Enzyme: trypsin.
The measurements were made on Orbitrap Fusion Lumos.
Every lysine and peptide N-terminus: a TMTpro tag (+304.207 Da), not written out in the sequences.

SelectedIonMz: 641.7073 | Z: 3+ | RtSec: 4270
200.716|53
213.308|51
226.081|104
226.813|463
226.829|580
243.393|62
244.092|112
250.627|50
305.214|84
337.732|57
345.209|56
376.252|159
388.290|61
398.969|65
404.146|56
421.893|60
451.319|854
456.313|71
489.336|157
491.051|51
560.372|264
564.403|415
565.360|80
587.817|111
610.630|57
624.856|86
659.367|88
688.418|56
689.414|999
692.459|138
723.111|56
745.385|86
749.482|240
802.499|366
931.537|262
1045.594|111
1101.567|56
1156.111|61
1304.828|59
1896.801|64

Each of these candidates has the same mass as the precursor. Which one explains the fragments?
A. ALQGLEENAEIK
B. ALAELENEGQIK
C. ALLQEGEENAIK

B, namely ALAELENEGQIK. Counting the matched b and y ions gives 5 for A, 10 for B and 6 for C.

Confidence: 99%
Identified fragments: [(226.081, "int EN-H2O"), (244.092, "int EN"), (305.214, "intact tag"), (376.252, "b1"), (451.319, "y1"), (489.336, "b2"), (560.372, "b3"), (564.403, "y2"), (689.414, "b4"), (692.459, "y3"), (749.482, "y4"), (802.499, "b5"), (931.537, "b6")]